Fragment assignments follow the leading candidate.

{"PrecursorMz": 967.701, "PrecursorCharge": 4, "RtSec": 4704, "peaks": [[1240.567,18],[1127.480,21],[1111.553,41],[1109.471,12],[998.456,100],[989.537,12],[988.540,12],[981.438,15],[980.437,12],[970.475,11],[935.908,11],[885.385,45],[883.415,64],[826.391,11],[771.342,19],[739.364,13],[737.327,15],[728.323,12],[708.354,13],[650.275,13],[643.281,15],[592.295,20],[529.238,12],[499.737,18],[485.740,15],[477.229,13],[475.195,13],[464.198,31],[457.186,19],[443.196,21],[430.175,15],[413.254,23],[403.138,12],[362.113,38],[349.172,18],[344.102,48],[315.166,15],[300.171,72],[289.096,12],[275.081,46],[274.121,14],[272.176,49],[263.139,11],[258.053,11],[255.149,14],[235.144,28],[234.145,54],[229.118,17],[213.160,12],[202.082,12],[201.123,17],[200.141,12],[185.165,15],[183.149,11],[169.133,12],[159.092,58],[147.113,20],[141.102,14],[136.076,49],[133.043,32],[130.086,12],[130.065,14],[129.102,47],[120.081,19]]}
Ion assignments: 147.113 = y1 +K, 234.145 = y2 +S, 349.172 = y3 +D, 464.198 = y4 +D, 592.295 = y5 +K, 739.364 = y6 +F, 826.391 = y7 +S, 883.415 = y8 +G, 1127.480 = y10 +EN(deam), 1240.567 = y11 +L, 935.908 = y16++, 263.139 = b2 +YV, 529.238 = b4 +EH, 643.281 = b5 +N, 771.342 = b6 +Q, 885.385 = b7 +N, 443.196 = b7++, 499.737 = b8++ +L, 1111.553 = b9 +I, 129.102 = y1-H2O, 130.086 = y1-NH3, 980.437 = y9-H2O, 1109.471 = y10-H2O, 981.438 = b8-NH3, 728.323 = b12-NH3++, 235.144 = a2, 185.165 = internal LV-CO, 201.123 = internal SL, 202.082 = internal NS, 213.160 = internal LV, 229.118 = internal VE, 272.176 = internal LW-CO, 274.121 = internal IC(cam), 275.081 = internal C(cam)N, 289.096 = internal C(cam)Q, 300.171 = internal LW, 315.166 = internal NSL, 344.102 = internal C(cam)NS-H2O, 362.113 = internal C(cam)NS, 403.138 = internal NC(cam)Q, 413.254 = internal LLW, 475.195 = internal IC(cam)NS, 120.081 = imm. F, 133.043 = imm. C(cam), 136.076 = imm. Y, 159.092 = imm. W
Putative peptide: YVEHNQNLIC(cam)NSLLWLVENC(cam)QLEN(deam)GSFKDDSK (confidence 85%)
PTMs: carbamidomethylation on C10, carbamidomethylation on C20 and deamidation on N24
Formula: C167H255N45O57S2
Theoretical neutral mass: 3866.7880 Da
Bond coverage: 18 of 31
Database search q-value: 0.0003
Stretches of unproven order: Y1-V2, E3-H4, C10-L16, V17-Q21, E23-N24

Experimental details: The digesting enzyme was trypsin. The experiment used Q Exactive as its mass spectrometer.